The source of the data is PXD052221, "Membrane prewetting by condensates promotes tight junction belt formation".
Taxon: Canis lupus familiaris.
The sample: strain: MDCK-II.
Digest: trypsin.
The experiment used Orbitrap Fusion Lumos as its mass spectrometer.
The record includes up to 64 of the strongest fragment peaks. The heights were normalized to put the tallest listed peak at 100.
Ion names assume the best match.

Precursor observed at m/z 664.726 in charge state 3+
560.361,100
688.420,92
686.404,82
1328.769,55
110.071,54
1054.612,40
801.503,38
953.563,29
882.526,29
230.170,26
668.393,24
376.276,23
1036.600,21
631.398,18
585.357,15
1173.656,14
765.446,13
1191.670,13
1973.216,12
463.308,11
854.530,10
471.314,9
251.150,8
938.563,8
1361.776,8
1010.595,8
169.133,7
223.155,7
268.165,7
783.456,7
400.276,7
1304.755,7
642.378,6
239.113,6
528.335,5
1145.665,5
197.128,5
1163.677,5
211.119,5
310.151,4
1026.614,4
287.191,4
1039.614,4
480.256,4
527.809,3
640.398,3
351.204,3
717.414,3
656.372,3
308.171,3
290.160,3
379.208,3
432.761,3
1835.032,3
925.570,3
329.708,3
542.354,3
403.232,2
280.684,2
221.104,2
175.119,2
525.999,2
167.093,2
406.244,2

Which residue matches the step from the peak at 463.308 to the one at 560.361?
Gap: 97.053 | Match: proline (P) | Residue mass: 97.053

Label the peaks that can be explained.
| m/z | ion |
|---|---|
| 376.276 | y1 |
| 463.308 | y2 |
| 560.361 | y3 |
| 280.684 | y3²⁺ |
| 631.398 | y4 |
| 688.420 | y5 |
| 801.503 | y6 |
| 938.563 | y7 |
| 1039.614 | y8 |
| 287.191 | b1 |
| 400.276 | b2 |
| 471.314 | b3 |
| 528.335 | b4 |
| 585.357 | b5 |
| 686.404 | b6 |
| 783.456 | b7 |
| 882.526 | b8 |
| 953.563 | b9 |
| 1054.612 | b10 |
| 1191.670 | b11 |
| 1304.755 | b12 |
| 1361.776 | b13 |
| 223.155 | y2-H2O²⁺ |
| 542.354 | y3-H2O |
| 668.393 | b6-H2O |
| 1036.600 | b10-H2O |
| 1173.656 | b11-H2O |
| 854.530 | a8 |
| 925.570 | a9 |
| 1026.614 | a10 |
| 1163.677 | a11 |
| 169.133 | int PV-CO |
| 197.128 | int PV |
| 211.119 | int TH-CO |
| 221.104 | int TH-H2O |
| 239.113 | int TH |
| 251.150 | int HL |
| 268.165 | int PVA |
| 308.171 | int HLG |
| 310.151 | int ATH |
| 379.208 | int HLGA |
| 110.071 | imm H |
| 230.170 | intact tag |

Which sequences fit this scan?
[TMT6plex]-GLAGGTPVATHLGAPSK[TMT6plex]
Estimated probability: 99%

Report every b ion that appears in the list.
b1, b2, b3, b4, b5, b6, b7, b8, b9, b10, b11, b12 and b13.

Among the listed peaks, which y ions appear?
y1, y2, y3, y4, y5, y6, y7 and y8.

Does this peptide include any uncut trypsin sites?
There are none.

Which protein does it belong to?
Shroom family member 2 (SHROOM2, A0A8C0SLL3), residues 1136 to 1152 (shared; other genes: 1).